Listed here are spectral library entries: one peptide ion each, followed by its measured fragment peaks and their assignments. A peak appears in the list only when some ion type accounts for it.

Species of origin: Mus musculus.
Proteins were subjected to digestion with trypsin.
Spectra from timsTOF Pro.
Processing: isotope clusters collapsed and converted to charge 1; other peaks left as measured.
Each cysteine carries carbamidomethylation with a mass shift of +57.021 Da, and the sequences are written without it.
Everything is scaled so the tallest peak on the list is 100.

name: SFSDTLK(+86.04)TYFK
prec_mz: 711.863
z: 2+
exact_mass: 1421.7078
moz: [207.111, 322.145, 419.152, 457.253, 520.199, 558.296, 651.297, 772.428, 847.417, 865.426, 885.513, 1171.592, 1188.610]
rel_int: [9, 8, 11, 14, 10, 21, 12, 59, 13, 6, 44, 7, 100]
assignment: ["a2", "b3", "b4-H2O", "y3", "b5-H2O", "y4", "b6", "y5", "b7-H2O", "b7", "y6", "y9-NH3", "y9"]
P(correct): 0.90

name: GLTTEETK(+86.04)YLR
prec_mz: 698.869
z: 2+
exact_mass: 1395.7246
moz: [272.162, 332.147, 355.194, 451.264, 484.242, 613.275, 631.293, 665.396, 732.348, 766.445, 895.487, 928.455, 1006.512, 1024.525, 1109.529, 1125.583, 1208.614, 1222.622, 1226.627, 1396.730]
rel_int: [4, 1, 2, 2, 5, 2, 5, 10, 3, 18, 22, 3, 4, 7, 1, 14, 7, 1, 30, 100]
assignment: ["b3", "int. TTE", "b4-H2O", "y3", "b5-H2O", "b6-H2O", "b6", "y4", "b7", "y5", "y6", "b8-H2O", "y7-H2O", "y7", "b9", "y8", "y9-H2O", "b10", "y9", "parent"]
P(correct): 0.90

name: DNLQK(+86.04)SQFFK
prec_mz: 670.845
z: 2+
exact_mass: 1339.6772
moz: [441.250, 569.304, 656.340, 685.350, 853.458, 870.473, 900.447, 1111.619]
rel_int: [17, 20, 43, 21, 10, 100, 7, 49]
assignment: ["y3", "y4", "y5", "b5", "y6-NH3", "y6", "b7", "y8"]
P(correct): 0.90

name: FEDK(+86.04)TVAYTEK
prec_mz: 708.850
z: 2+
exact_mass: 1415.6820
moz: [249.124, 277.119, 377.203, 392.146, 540.267, 578.281, 606.278, 611.304, 689.315, 788.383, 806.394, 811.419, 859.421, 877.426, 1025.552, 1040.493, 1122.571, 1140.580, 1251.609, 1269.622, 1416.692]
rel_int: [2, 2, 4, 3, 6, 2, 5, 12, 3, 3, 3, 19, 2, 2, 5, 1, 2, 20, 2, 5, 100]
assignment: ["a2", "b2", "y3", "b3", "y4", "a4", "b4", "y5", "b5-H2O", "b6-H2O", "b6", "y7", "b7-H2O", "b7", "y8", "b8", "y9-H2O", "y9", "y10-H2O", "y10", "parent"]
P(correct): 0.90

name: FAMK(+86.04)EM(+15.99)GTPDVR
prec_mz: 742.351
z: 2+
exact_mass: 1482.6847
moz: [274.187, 486.266, 587.319, 644.334, 693.325, 791.374, 840.359, 897.382, 920.417, 998.432, 999.441, 1134.542, 1265.595, 1336.630, 1483.695]
rel_int: [2, 11, 2, 4, 5, 6, 1, 1, 7, 2, 2, 2, 11, 2, 100]
assignment: ["y2", "y4", "y5", "y6", "b5", "y7", "b6", "b7", "y8", "b8", "b8 isotope", "y9", "y10", "y11", "parent"]
P(correct): 0.90